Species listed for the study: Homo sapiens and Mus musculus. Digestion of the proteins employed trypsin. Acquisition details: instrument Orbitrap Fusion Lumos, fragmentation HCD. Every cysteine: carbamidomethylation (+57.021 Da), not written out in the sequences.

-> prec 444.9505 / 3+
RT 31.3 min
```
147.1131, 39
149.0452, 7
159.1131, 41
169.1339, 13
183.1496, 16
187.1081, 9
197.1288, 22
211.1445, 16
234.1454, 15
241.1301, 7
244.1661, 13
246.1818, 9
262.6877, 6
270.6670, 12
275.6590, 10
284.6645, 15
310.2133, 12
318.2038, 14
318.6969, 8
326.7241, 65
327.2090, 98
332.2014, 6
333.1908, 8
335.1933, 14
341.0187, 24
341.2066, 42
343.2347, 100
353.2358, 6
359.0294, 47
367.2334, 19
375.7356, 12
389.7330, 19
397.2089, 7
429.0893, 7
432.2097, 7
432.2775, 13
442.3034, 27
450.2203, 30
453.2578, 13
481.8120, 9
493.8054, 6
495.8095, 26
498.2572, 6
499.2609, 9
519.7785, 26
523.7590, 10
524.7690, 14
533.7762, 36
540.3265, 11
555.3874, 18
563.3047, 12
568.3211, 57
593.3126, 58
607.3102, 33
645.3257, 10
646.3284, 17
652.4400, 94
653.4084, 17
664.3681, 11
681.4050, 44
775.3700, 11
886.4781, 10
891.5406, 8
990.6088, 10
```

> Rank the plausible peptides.
RKGPELPLVPVK, probability 99%

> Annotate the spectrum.
343.2347 [y3], 652.4400 [y6], 326.7241 [y6(2+)], 568.3211 [b5], 681.4050 [b6], 341.2066 [b6(2+)], 147.1131 [y1], 442.3034 [y4], 495.8095 [b9(2+)], 197.1288 [internal-VP], 389.7330 [b7(2+)], 555.3874 [y5], 653.4084 [a6], 211.1445 [internal-LP], 183.1496 [internal-LP-28], 284.6645 [b5(2+)], 169.1339 [internal-VP-28], 310.2133 [internal-PLV], 540.3265 [a5], 275.6590 [b5-18(2+)], 990.6088 [b9], 246.1818 [y2], 891.5406 [b8], 397.2089 [internal-GPEL], 332.2014 [b6-18(2+)]

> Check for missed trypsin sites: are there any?
2 in total, after R1 and K2.